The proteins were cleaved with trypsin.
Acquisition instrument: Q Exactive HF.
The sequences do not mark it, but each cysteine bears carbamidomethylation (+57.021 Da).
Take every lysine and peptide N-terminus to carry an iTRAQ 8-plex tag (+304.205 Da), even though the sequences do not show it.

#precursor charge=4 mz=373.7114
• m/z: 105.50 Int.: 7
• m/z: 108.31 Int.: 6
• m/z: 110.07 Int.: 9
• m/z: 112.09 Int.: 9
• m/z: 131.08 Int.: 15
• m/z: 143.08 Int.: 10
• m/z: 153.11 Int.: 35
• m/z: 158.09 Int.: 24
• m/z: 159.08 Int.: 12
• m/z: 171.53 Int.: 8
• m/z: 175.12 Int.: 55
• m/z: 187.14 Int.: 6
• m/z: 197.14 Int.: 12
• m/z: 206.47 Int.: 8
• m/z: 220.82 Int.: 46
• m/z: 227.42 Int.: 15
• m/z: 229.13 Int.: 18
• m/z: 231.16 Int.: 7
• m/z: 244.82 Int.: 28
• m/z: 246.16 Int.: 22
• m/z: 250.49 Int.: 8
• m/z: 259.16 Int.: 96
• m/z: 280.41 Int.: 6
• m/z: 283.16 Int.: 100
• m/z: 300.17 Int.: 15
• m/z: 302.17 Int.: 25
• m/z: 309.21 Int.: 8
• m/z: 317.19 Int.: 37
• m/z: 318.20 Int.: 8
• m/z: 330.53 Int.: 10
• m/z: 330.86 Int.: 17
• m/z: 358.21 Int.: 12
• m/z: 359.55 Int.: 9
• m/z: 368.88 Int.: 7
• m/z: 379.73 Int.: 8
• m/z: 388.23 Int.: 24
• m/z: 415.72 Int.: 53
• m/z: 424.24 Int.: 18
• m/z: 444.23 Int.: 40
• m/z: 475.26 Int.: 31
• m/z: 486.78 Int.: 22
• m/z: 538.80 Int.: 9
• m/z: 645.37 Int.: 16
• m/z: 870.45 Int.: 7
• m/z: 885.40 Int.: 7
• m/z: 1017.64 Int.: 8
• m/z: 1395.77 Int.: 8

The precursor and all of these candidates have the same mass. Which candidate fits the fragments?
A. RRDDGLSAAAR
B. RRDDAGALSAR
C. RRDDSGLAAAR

A fits best.

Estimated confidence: almost certain
Identified fragments: 112.09 -> imm. R-NH3 | 131.08 -> int. SA-CO | 143.08 -> int. AA | 158.09 -> y1-NH3 | 159.08 -> int. SA | 175.12 -> y1 | 206.47 -> b2^3 | 229.13 -> y2-NH3 | 231.16 -> b1^2 | 244.82 -> b3^3 | 246.16 -> y2 | 283.16 -> b4^3 | 300.17 -> y3-NH3 | 302.17 -> b5^3 | 309.21 -> b2^2 | 317.19 -> y3 | 358.21 -> b3-NH3^2 | 368.88 -> b7^3 | 388.23 -> y4 | 415.72 -> b4-NH3^2 | 424.24 -> b4^2 | 444.23 -> b5-NH3^2 | 475.26 -> y5 | 645.37 -> y7